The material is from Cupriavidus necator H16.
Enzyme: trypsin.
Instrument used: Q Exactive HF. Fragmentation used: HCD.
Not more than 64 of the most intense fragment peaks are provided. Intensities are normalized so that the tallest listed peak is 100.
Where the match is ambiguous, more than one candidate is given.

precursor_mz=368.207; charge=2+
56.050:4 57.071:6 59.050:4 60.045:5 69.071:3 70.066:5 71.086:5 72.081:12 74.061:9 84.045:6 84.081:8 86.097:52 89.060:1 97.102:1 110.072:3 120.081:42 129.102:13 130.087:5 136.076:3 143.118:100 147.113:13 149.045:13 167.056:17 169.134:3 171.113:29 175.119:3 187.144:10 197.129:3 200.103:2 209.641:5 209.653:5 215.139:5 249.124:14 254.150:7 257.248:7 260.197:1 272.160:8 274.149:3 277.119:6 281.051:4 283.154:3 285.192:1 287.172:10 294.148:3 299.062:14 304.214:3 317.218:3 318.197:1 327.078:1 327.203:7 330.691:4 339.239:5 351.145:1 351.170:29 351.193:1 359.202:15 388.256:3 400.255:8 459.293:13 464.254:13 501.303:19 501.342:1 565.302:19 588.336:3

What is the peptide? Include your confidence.
* FEAAGLK [95%]

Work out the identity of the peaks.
{"y1": 147.113, "y2": 260.197, "y3": 317.218, "y4": 388.256, "y5": 459.293, "y6": 588.336, "b2": 277.119, "y1-H2O": 129.102, "y1-NH3": 130.087, "a2": 249.124, "precursor-H2O 2+": 359.202, "internal-AAG": 200.103, "E-H2O immonium": 84.045, "K-NH3 immonium": 84.081, "L/I immonium": 86.097, "F immonium": 120.081}
Likely also present: GLTLGM[Oxidation]K, charge 2, m/z 368.21; its peaks: b2 171.113, b3 272.160, y2 294.148, y3 351.170, y4 464.254, y5 565.302